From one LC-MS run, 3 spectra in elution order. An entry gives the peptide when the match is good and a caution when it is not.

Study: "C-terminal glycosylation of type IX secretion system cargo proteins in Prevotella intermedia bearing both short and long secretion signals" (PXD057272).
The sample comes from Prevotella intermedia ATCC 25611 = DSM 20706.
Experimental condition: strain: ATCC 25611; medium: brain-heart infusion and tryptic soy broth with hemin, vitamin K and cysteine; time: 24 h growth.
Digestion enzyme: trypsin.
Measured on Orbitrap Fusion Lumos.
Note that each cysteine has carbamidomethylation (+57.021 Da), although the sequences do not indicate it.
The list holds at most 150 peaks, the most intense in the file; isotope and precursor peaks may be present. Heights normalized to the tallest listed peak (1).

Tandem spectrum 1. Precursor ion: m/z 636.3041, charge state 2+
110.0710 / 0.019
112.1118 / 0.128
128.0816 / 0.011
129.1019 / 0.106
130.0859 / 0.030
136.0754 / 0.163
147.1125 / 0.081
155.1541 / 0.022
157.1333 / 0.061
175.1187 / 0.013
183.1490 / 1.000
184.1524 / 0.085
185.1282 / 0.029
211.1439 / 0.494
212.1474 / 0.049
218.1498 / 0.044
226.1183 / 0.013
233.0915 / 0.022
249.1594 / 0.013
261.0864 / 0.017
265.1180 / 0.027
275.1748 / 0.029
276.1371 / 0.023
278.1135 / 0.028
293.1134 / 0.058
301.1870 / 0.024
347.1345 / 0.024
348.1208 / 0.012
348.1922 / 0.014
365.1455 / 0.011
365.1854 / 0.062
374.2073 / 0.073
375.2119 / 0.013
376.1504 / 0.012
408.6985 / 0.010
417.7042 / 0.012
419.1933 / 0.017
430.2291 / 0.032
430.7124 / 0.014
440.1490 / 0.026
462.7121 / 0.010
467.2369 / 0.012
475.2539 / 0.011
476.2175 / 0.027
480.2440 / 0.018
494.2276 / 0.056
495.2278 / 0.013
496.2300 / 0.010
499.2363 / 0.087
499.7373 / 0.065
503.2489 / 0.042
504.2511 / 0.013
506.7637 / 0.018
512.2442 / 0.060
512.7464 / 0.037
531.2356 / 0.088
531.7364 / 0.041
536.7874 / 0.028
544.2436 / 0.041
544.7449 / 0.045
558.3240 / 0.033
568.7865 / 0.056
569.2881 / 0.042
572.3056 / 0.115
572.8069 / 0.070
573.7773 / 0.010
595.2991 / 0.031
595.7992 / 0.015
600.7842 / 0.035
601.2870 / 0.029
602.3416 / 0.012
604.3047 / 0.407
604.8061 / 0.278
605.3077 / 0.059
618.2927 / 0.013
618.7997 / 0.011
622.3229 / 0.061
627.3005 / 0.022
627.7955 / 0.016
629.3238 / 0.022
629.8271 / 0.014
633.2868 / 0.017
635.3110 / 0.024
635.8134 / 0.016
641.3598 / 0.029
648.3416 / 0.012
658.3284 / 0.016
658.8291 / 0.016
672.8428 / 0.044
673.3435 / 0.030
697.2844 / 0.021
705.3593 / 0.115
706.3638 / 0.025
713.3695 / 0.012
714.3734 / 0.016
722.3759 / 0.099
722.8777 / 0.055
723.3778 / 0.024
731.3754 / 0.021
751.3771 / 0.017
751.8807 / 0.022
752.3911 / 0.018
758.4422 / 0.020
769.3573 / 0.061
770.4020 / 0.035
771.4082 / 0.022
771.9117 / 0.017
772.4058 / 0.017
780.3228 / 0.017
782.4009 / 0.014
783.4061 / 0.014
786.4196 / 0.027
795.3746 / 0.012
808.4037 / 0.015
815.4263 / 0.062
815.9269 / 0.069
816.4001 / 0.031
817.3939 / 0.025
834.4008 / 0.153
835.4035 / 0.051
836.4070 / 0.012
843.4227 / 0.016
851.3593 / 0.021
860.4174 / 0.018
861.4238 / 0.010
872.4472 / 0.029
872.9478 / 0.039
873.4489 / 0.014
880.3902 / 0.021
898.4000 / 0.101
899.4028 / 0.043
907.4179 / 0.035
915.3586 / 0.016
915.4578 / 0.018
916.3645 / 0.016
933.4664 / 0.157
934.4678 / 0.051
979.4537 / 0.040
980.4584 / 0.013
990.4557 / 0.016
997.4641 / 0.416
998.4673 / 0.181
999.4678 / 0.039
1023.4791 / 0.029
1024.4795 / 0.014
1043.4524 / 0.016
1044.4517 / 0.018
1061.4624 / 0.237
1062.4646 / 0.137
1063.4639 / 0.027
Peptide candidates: not identified

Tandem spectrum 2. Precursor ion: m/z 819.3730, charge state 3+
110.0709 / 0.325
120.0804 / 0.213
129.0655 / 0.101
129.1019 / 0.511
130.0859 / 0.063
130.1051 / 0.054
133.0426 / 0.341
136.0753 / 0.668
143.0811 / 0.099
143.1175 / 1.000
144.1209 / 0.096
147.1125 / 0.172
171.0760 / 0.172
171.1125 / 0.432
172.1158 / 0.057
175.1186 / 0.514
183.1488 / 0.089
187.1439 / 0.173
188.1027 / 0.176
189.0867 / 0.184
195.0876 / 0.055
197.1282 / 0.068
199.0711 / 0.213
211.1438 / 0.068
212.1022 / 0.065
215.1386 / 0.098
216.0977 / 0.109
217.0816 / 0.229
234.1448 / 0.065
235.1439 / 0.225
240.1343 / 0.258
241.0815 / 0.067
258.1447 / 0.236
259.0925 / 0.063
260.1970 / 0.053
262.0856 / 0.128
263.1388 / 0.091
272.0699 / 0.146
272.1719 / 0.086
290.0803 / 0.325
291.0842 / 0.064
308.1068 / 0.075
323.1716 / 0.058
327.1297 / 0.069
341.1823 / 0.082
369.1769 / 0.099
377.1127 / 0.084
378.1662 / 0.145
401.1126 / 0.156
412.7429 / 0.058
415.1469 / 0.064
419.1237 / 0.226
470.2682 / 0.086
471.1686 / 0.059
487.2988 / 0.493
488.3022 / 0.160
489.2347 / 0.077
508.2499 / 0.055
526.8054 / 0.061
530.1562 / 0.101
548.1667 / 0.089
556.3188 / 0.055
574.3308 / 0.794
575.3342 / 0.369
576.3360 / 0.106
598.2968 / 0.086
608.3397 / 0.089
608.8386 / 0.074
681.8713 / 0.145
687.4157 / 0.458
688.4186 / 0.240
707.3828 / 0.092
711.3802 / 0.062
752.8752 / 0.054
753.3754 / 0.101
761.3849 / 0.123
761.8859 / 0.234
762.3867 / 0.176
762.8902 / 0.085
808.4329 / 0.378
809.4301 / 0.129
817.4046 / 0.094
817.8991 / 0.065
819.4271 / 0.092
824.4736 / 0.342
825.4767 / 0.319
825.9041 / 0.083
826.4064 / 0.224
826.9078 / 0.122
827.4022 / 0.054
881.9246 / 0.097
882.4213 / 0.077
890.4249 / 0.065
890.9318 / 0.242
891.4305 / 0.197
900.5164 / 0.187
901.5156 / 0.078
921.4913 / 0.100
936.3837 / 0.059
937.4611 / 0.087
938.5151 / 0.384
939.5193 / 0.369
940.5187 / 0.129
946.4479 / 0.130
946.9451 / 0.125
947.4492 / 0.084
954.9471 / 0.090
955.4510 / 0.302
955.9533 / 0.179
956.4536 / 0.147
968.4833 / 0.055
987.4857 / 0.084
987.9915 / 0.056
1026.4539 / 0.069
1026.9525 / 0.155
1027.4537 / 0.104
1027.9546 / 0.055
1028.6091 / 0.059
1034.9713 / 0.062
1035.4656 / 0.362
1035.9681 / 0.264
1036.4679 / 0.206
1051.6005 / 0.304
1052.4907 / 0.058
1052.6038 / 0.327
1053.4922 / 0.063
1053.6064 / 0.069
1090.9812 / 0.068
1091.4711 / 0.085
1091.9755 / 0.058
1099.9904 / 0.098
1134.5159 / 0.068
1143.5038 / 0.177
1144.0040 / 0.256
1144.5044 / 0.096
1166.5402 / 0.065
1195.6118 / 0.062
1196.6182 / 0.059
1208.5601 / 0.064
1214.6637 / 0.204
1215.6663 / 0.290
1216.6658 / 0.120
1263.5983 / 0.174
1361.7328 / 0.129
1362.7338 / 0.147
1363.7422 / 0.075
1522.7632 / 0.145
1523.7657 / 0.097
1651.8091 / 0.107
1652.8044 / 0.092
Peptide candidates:
- GLSECEEECFYLNHLSPSKR via the M+1 peak (very high, 99%)
What each peak is: 175.12 y1 +R, 487.30 y4 +PSK, 574.33 y5 +S, 687.42 y6 +L, 824.47 y7 +H, 412.74 y7(2+), 938.52 y8 +N, 1051.60 y9 +L, 1214.66 y10 +Y, 1361.73 y11 +F, 761.38 y12(2+) +C, 825.90 y13(2+) +E, 890.42 y14(2+) +E, 954.95 y15(2+) +E, 1034.97 y16(2+) +C, 171.11 b2 +GL, 258.14 b3 +S, 470.27 y4-17, 556.32 y5-18, 921.49 y8-17, 752.88 y12-17(2+), 1026.45 y16-17(2+), 1090.98 y17-17(2+), 240.13 b3-18, 369.18 b4-18, 143.12 a2, 189.09 internal SE-28, 199.07 internal SE-18, 217.08 internal SE, 241.08 internal EE-18, 259.09 internal EE, 262.09 internal EC-28, 272.07 internal EC-18, 290.08 internal EC, 308.11 internal CF, 377.11 internal SEC, 401.11 internal ECE-18, 419.12 internal ECE, 471.17 internal CFY, 548.17 internal ECEE, 110.07 imm(H), 120.08 imm(F), 133.04 imm(C(cam)), 136.08 imm(Y), 144.12 a2 13C, 172.12 b2 13C, 291.08 internal EC 13C, 488.30 y4 13C, 575.33 y5 13C, 576.34 y5 13C2, 688.42 y6 13C, 753.38 y12-17(2+) 13C, 761.89 y12(2+) 13C, 762.39 y12(2+) 13C2, 762.89 y12(2+) 13C3, 825.48 y7 13C, 826.41 y13(2+) 13C, 826.91 y13(2+) 13C2, 827.40 y13(2+) 13C3, 890.93 y14(2+) 13C, 891.43 y14(2+) 13C2, 939.52 y8 13C, 940.52 y8 13C2, 955.45 y15(2+) 13C, 955.95 y15(2+) 13C2, 956.45 y15(2+) 13C3, 1026.95 y16-17(2+) 13C, 1027.45 y16-17(2+) 13C2, 1027.95 y16-17(2+) 13C3, 1035.47 y16(2+) 13C, 1035.97 y16(2+) 13C2, 1036.47 y16(2+) 13C3, 1052.60 y9 13C, 1053.61 y9 13C2, 1215.67 y10 13C, 1216.67 y10 13C2, 1362.73 y11 13C, 1363.74 y11 13C2

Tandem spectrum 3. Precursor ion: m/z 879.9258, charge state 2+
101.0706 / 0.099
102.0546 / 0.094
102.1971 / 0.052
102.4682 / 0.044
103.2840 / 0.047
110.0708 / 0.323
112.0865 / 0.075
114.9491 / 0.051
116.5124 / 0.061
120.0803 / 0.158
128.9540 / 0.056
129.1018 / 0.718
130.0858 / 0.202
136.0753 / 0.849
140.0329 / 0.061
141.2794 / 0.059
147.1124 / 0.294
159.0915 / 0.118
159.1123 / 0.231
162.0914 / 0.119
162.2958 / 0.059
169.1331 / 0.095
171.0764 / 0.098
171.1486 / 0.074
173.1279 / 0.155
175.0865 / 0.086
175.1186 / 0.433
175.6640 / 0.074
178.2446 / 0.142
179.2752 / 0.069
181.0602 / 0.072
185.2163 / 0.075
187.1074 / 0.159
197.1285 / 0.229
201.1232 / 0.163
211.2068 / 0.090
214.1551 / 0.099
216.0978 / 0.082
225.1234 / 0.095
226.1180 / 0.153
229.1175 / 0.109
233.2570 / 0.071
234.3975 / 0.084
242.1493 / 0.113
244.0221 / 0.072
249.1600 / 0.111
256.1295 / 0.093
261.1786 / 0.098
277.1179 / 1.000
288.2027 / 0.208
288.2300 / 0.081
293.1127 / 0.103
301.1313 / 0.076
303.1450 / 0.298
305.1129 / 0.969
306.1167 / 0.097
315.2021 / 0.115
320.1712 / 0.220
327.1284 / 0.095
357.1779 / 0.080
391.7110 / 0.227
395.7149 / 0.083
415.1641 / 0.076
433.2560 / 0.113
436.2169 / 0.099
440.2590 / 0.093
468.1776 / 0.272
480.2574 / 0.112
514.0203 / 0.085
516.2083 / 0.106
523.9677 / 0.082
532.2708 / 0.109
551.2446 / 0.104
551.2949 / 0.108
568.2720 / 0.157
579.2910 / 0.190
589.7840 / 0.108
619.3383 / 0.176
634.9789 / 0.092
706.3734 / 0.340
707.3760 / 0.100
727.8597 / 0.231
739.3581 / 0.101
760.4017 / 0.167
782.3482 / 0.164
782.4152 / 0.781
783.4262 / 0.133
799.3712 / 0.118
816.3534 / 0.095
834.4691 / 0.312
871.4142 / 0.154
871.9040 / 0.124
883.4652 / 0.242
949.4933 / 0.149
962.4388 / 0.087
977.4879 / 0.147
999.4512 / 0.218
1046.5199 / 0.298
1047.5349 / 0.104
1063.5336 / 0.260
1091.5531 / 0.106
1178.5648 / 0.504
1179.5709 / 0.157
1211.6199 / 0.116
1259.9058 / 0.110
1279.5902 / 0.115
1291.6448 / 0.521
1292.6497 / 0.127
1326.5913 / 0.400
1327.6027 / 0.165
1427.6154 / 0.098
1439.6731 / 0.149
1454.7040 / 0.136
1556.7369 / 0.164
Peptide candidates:
- YRLPTEAEW(+3.99)EYAAR (low, 40%)
- something unlisted (low, 60%)
What each peak is: 175.12 y1 +R, 480.26 y4 +YAA, 799.37 y6 +W(+3.99)E, 999.45 y8 +AE, 1326.59 y11 +PTE, 1439.67 y12 +L, 320.17 b2 +YR, 433.26 b3 +L, 760.40 b6 +PTE, 1279.59 b10, 782.35 y6-17, 303.15 b2-17, 871.41 precursor-17(2+), 102.05 imm(E), 112.09 imm(R-17), 136.08 imm(Y), 159.09 imm(W), 1327.60 y11 13C